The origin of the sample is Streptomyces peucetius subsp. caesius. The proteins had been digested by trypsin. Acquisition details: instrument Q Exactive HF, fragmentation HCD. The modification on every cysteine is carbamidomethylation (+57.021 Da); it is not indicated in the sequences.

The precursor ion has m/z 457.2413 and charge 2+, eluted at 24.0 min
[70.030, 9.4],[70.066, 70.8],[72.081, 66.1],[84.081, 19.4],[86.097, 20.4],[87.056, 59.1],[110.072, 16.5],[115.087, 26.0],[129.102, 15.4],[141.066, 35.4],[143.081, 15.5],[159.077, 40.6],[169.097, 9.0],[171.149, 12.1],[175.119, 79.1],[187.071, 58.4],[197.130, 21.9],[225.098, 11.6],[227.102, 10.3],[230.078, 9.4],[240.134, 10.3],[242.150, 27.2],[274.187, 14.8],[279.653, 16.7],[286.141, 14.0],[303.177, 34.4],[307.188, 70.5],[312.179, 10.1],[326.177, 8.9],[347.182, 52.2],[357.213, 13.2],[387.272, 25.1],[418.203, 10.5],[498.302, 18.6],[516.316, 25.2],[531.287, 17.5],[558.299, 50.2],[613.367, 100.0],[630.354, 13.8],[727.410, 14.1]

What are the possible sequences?
ADNPELVR
Confidence: 0.99

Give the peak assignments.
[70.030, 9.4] unassigned,[70.066, 70.8] imm. P,[72.081, 66.1] imm. V,[84.081, 19.4] unassigned,[86.097, 20.4] imm. L/I,[87.056, 59.1] imm. N,[110.072, 16.5] unassigned,[115.087, 26.0] unassigned,[129.102, 15.4] unassigned,[141.066, 35.4] unassigned,[143.081, 15.5] unassigned,[159.077, 40.6] a2+,[169.097, 9.0] unassigned,[171.149, 12.1] unassigned,[175.119, 79.1] y1+,[187.071, 58.4] b2+,[197.130, 21.9] unassigned,[225.098, 11.6] unassigned,[227.102, 10.3] int. PE,[230.078, 9.4] int. DN,[240.134, 10.3] unassigned,[242.150, 27.2] unassigned,[274.187, 14.8] y2+,[279.653, 16.7] unassigned,[286.141, 14.0] unassigned,[303.177, 34.4] unassigned,[307.188, 70.5] y5++,[312.179, 10.1] unassigned,[326.177, 8.9] unassigned,[347.182, 52.2] unassigned,[357.213, 13.2] unassigned,[387.272, 25.1] y3+,[418.203, 10.5] unassigned,[498.302, 18.6] y4-H2O+,[516.316, 25.2] y4+,[531.287, 17.5] unassigned,[558.299, 50.2] unassigned,[613.367, 100.0] y5+,[630.354, 13.8] unassigned,[727.410, 14.1] y6+